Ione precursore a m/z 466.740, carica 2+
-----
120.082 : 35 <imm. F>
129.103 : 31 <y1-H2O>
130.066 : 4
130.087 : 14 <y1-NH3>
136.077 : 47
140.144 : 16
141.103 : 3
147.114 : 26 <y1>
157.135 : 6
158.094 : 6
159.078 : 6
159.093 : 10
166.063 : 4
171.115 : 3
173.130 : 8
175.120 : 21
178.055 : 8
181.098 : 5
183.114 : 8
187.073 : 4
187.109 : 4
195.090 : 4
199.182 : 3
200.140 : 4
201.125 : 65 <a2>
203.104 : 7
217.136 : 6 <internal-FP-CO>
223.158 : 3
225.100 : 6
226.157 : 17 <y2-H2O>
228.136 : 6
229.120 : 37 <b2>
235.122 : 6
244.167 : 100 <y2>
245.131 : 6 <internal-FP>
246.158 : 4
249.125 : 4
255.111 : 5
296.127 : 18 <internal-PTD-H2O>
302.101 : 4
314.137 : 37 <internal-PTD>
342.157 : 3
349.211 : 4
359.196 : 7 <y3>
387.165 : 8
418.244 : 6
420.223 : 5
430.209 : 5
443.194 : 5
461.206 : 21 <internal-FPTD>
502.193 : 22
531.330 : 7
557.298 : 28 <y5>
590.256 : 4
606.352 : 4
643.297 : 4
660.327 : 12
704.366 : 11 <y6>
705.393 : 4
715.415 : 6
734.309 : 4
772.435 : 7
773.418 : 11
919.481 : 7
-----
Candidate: VEFPTDPK - very high
PTMs: none
Share of listed intensity explained: 57%
Backbone bonds with an ion: 5 of 7
Protein match: Beta/gamma crystallin domain-containing protein 1 (CRYBG1, Q9Y4K1)
Position in protein: 1620-1627
Taxon: Homo sapiens
Precursor neutral mass: 931.465 Da
Residues whose order the peaks leave open: V1-E2, P4-T5

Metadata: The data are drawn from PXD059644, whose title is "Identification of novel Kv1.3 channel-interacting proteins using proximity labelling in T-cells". The analysed material came from Homo sapiens. Sample conditions: strain: Jurkat clone E6-1; material: cells; medium: RPMI-1640 with 10% FBS. Digestion enzyme: trypsin. Spectrometer: Q Exactive. Fragments with a clear isotope pattern were recalculated as singly charged ions.